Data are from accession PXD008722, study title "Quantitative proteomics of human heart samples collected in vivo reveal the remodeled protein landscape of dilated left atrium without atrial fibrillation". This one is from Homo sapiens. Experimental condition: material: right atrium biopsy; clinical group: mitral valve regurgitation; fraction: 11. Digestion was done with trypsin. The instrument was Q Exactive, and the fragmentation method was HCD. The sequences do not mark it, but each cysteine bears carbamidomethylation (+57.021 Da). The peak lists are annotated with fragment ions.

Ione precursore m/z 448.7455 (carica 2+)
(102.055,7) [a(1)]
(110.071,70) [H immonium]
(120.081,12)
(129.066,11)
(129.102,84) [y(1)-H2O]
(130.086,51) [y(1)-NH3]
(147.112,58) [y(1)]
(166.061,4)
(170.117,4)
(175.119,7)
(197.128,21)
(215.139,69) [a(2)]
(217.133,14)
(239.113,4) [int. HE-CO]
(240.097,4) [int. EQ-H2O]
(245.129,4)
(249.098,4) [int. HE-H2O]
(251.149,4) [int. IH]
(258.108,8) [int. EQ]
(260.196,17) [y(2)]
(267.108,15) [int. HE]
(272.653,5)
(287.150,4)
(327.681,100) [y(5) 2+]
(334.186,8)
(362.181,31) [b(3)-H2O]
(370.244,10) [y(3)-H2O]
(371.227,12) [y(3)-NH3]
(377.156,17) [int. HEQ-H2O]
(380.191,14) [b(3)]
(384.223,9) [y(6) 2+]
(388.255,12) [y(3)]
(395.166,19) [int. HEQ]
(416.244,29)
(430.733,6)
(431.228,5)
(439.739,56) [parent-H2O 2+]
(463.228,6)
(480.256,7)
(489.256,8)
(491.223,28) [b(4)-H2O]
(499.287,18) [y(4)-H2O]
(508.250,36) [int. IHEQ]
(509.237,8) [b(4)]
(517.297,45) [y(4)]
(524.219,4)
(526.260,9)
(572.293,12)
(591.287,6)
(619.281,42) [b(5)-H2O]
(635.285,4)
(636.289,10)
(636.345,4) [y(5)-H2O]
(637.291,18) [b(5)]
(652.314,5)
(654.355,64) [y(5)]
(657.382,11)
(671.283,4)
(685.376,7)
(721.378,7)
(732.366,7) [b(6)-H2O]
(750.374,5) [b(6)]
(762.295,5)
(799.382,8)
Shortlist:
1) EIHEQLK: 99%
Molecular formula: C39H65N11O13 | Precursor error: +0.1 ppm | Share of listed intensity explained: 79% | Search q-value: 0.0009 | Protein: 2'-5'-oligoadenylate synthase 2 (OAS2, P29728) | Position in protein: 434-440 | Species: Homo sapiens | Neutral mass: 895.476 Da